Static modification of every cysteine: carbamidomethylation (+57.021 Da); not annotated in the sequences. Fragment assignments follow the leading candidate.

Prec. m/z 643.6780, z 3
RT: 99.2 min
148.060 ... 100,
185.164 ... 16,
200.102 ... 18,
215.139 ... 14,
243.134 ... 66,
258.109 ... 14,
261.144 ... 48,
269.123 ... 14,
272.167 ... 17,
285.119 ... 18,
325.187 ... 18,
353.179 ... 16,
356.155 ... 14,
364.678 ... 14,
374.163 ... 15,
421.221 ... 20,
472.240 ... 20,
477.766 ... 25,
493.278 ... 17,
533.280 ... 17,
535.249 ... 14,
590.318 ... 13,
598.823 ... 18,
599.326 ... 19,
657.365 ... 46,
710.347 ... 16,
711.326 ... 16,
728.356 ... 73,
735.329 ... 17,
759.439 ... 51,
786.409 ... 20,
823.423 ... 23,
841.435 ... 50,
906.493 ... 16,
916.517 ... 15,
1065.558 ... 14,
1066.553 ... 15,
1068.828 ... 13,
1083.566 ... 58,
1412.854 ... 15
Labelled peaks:
- y1, 148.060
- b2, 200.102
- y2-H2O, 243.134
- int QE, 258.109
- y2, 261.144
- b4-NH3, 353.179
- y5-H2O, 472.240
- b7-H2O, 710.347
- b7-NH3, 711.326
- b7, 728.356
- b8-H2O, 823.423
- b8, 841.435
- b10-H2O, 1065.558
- b10-H2O M+1, 1066.553
- b10, 1083.566
Best hit: QAAVTQELLEIVSGASALE (very likely)
Modified residues: none; Calculated monoisotopic mass: 1928.0102 Da; Mass error: +1.0 ppm; Share of listed intensity explained: 54%; Protein's organism: Phaeodactylum tricornutum

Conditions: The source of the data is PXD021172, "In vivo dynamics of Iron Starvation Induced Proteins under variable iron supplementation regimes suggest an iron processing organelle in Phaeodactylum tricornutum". Derived from Phaeodactylum tricornutum. Recorded for this sample: material: cells. The proteins were cleaved with trypsin. Mass spectrometer used: Q Exactive Plus.